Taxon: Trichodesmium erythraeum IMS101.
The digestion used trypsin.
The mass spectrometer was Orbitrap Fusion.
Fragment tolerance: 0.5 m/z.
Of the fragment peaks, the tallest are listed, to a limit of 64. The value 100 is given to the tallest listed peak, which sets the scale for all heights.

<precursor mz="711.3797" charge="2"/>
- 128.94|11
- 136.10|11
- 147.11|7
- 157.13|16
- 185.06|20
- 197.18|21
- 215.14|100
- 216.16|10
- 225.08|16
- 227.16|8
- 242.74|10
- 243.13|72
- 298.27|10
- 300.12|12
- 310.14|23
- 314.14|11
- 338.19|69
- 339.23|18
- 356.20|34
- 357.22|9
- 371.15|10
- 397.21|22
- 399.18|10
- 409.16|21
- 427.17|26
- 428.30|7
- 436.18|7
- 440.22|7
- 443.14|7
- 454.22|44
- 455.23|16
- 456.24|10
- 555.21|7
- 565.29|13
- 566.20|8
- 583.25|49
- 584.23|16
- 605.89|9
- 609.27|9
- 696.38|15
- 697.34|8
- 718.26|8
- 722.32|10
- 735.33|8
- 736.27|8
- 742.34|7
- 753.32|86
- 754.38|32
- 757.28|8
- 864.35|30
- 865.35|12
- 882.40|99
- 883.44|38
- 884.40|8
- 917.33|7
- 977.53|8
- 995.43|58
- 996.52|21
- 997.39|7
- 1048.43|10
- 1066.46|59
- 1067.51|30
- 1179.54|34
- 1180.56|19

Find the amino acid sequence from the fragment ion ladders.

With a charge of 2+, the precursor at m/z 711.3797 amounts to 1420.745 Da as a neutral molecule.

y series, C-terminal end first, starting from the mass of water plus a proton (19.018):
y1 147.11: +128.09 = K/Q
y2 310.14: +163.03 = Y
y3 397.21: +87.07 = S
y4 454.22: +57.01 = G
y5 583.25: +129.03 = E
y6 696.38: +113.13 = L/I
y7 753.32: +56.94 = G
y8 882.40: +129.08 = E
y9 995.43: +113.03 = L/I
y10 1066.46: +71.03 = A
y11 1179.54: +113.08 = L/I
Remaining mass between the last y ion and MH+: 242.21 = a gap that fits E + L/I, or K/Q + N (order open)

With a proton (1.007) as the starting point, the b ladder from the N-terminus reads:
b2 243.13: +242.12 = a gap that fits E + L/I, or K/Q + N (order open)
b3 356.20: +113.07 = L/I
b4 427.17: +70.97 = A

These singly charged ions give only part of the sequence: (242.12 Da)LALEGLEGSY(K/Q). Each L may be isoleucine.

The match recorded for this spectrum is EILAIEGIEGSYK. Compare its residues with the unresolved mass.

EI weighs 242.127, for the gap of 242.12.
Total: 1420.745 Da calculated, 1420.745 Da from the precursor.

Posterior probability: 99%
Peak identities: immonium Y at 136.10 | y1 at 147.11 | a2 at 215.14 | b2-H2O at 225.08 | b2 at 243.13 | y2 at 310.14 | b3-H2O at 338.19 | b3 at 356.20 | b3 M+1 at 357.22 | y3 at 397.21 | a4 at 399.18 | b4-H2O at 409.16 | b4 at 427.17 | b4 M+1 at 428.30 | y4-H2O at 436.18 | y4 at 454.22 | y4 M+1 at 455.23 | y5-H2O at 565.29 | y5 at 583.25 | y5 M+1 at 584.23 | y6 at 696.38 | y6 M+1 at 697.34 | y7-H2O at 735.33 | y7 at 753.32 | y7 M+1 at 754.38 | y8 at 882.40 | y8 M+1 at 883.44 | y9-H2O at 977.53 | y9 at 995.43 | y9 M+1 at 996.52 | y10 at 1066.46 | y10 M+1 at 1067.51 | y11 at 1179.54 | y11 M+1 at 1180.56